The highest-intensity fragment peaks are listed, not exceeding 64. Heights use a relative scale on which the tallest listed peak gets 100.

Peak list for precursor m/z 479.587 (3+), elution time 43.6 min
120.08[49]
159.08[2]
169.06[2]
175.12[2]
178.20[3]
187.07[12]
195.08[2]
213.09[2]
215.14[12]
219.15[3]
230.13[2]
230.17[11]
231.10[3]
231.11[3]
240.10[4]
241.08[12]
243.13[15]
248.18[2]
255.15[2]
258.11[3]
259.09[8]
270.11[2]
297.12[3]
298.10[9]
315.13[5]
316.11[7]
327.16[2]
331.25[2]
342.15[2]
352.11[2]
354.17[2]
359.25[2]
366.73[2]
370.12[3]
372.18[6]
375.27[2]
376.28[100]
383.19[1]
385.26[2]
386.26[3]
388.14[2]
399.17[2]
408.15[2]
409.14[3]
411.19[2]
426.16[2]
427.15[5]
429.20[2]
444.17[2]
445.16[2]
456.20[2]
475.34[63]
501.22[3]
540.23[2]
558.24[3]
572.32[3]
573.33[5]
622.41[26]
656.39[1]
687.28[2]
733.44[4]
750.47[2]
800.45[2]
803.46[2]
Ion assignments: 376.28 (y1+ +K[TMT6plex]), 475.34 (y2+ +V), 622.41 (y3+ +F), 750.47 (y4+ +Q), 243.13 (b2+ +LE), 372.18 (b3+ +E), 501.22 (b4+ +E), 558.24 (b5+ +G), 687.28 (b6+ +E), 359.25 (y1-NH3+), 733.44 (y4-NH3+), 354.17 (b3-H2O+), 540.23 (b5-H2O+), 215.14 (a2+), 159.08 (EG-CO internal), 169.06 (EG-H2O internal), 187.07 (EG internal), 231.10 (EE-CO internal), 240.10 (EQ-H2O internal), 241.08 (EE-H2O internal), 258.11 (EQ internal), 259.09 (EE internal), 297.12 (GEQ-H2O internal), 298.10 (EEG-H2O internal), 315.13 (GEQ internal), 316.11 (EEG internal), 370.12 (EEE-H2O internal), 388.14 (EEE internal), 444.17 (EGEQ internal), 445.16 (EEEG internal), 120.08 (Imm-F), 230.17 (intact tag)
Call: LEEEGEQFVK[TMT6plex]
Estimated confidence: confident, 99%
Lower-ranked matches: n/a
PTMs: a TMT 6/10/11-plex tag on K10
Bond coverage: 8 of 9
Protein match: Sterol carrier protein 2 (Scp2, P32020)
Protein's organism: Mus musculus
Measured neutral mass: 1435.739 Da

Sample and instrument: The sample comes from Mus musculus. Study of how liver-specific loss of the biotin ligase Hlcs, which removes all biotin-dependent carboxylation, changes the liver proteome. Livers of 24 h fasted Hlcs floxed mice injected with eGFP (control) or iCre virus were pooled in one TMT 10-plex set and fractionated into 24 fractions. Sample conditions: run type: fraction series; material: liver; genotype: Hlcs floxed; time: 24 h fasted; tmt mix: eGFP-injected control and iCre-injected Hlcs liver knockout; fraction: 14. Proteolysis: trypsin. Spectra were recorded on Orbitrap Fusion Lumos using HCD fragmentation.